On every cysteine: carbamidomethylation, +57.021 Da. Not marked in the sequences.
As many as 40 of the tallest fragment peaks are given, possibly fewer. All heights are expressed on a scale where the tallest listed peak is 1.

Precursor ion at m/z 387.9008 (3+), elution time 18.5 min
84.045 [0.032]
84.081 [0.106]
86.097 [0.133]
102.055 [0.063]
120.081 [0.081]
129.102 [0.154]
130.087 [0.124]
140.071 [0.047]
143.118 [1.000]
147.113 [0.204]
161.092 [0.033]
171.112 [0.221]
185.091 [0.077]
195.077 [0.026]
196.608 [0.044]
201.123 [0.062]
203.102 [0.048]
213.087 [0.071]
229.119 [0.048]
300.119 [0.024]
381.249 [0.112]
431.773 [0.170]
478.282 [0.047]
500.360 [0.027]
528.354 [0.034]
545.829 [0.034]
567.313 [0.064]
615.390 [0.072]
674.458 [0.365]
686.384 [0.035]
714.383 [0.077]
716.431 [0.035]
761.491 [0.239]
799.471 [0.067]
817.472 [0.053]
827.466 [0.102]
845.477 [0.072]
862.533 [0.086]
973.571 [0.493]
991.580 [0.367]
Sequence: AVETSPK(+42.05)FIK
P(correct): 0.85
Modifications: trimethylation on K7
Formula: C55H92N12O15
Calculated monoisotopic mass: 1160.6805 Da
Error: +0.1 ppm
Share of listed intensity explained: 82%
Cleavages seen: 6 of 9
From protein: Elongation factor 1-alpha (TEF, Q09069)
Organism: Sordaria macrospora
Observed mass: 1160.681 Da
Order not shown by the fragments: P6-I9
Assigned peaks:
84.045 [0.032] <imm. E-18>
84.081 [0.106] <imm. K-17>
86.097 [0.133] <imm. L/I>
102.055 [0.063] <imm. E>
120.081 [0.081] <imm. F>
129.102 [0.154] <y1-18>
130.087 [0.124] <y1-17>
140.071 [0.047] <?>
143.118 [1.000] <a2>
147.113 [0.204] <y1>
161.092 [0.033] <?>
171.112 [0.221] <b2>
185.091 [0.077] <int. SP>
195.077 [0.026] <?>
196.608 [0.044] <?>
201.123 [0.062] <int. VE-28>
203.102 [0.048] <?>
213.087 [0.071] <?>
229.119 [0.048] <int. VE>
300.119 [0.024] <?>
381.249 [0.112] <y6^2+>
431.773 [0.170] <y7^2+>
478.282 [0.047] <?>
500.360 [0.027] <?>
528.354 [0.034] <int. PK(+42.05)FI>
545.829 [0.034] <y9^2+>
567.313 [0.064] <?>
615.390 [0.072] <?>
674.458 [0.365] <y5>
686.384 [0.035] <?>
714.383 [0.077] <?>
716.431 [0.035] <?>
761.491 [0.239] <y6>
799.471 [0.067] <?>
817.472 [0.053] <?>
827.466 [0.102] <?>
845.477 [0.072] <?>
862.533 [0.086] <y7>
973.571 [0.493] <y8-18>
991.580 [0.367] <y8>

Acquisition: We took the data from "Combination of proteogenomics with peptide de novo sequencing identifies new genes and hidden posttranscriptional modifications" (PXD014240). Derived from Sordaria macrospora. Conditions of this sample: strain: R19027 (wild type); genotype: wild type; genome: PRJNA391581; material: mycelium; time: 7 days; medium: BMM liquid medium; method: trypsin digestion, pH 8. Enzyme: trypsin.